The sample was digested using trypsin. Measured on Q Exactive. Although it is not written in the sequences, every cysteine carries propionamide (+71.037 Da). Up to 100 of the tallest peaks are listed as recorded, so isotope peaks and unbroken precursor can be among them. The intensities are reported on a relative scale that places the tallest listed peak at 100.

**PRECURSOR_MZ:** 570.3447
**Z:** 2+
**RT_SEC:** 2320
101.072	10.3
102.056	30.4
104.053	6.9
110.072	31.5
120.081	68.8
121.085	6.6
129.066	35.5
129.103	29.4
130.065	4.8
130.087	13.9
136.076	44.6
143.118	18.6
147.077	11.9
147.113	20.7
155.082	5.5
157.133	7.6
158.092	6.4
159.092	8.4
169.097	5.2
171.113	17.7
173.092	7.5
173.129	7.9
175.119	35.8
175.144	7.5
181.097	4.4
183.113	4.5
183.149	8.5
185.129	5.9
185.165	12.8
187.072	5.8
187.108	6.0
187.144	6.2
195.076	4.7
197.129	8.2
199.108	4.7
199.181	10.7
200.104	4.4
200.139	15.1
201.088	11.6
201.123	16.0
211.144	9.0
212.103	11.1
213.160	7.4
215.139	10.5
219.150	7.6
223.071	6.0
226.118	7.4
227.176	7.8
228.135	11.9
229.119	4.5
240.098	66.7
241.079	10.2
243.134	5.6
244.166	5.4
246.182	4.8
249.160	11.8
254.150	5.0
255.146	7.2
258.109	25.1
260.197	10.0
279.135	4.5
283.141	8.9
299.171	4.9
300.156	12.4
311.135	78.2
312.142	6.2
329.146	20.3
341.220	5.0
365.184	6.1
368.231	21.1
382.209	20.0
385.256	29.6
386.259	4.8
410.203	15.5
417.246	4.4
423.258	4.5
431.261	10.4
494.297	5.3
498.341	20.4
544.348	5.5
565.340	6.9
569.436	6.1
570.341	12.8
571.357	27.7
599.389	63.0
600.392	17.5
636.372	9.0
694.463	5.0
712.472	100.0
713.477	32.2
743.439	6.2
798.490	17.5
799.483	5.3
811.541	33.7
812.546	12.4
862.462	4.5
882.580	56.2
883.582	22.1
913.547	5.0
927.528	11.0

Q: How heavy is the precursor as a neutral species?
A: 1138.675 Da = 2 × (m/z − 1.00728).

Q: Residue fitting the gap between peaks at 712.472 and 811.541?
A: The observed gap, 99.069, agrees with the residue mass of valine (V), 99.068.

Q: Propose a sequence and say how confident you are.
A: EQAVLTLPLR, probability 99%

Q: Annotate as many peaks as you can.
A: 101.07: immonium Q, 102.06: a1, 143.12: internal AV-CO, 158.09: y1-NH3, 171.11: internal AV, 175.12: y1, 183.15: internal LP-CO, 185.17: internal VL-CO, 187.14: internal LT-CO, 197.13: internal LT-H2O, 200.10: internal QA, 211.14: internal LP, 213.16: internal VL, 215.14: internal LT, 240.10: b2-H2O, 241.08: b2-NH3, 258.11: b2, 299.17: internal QAV, 311.14: b3-H2O, 312.14: b3-H2O iso1, 329.15: b3, 368.23: y3-NH3, 385.26: y3, 386.26: y3 iso1, 410.20: b4-H2O, 498.34: y4, 570.34: precursor++, 599.39: y5, 600.39: y5 iso1, 694.46: y6-H2O, 712.47: y6, 713.48: y6 iso1, 811.54: y7, 812.55: y7 iso1, 882.58: y8, 883.58: y8 iso1

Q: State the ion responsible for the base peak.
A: At m/z 712.472: y6, corresponding to the last 6 residues (LTLPLR), charge 1+.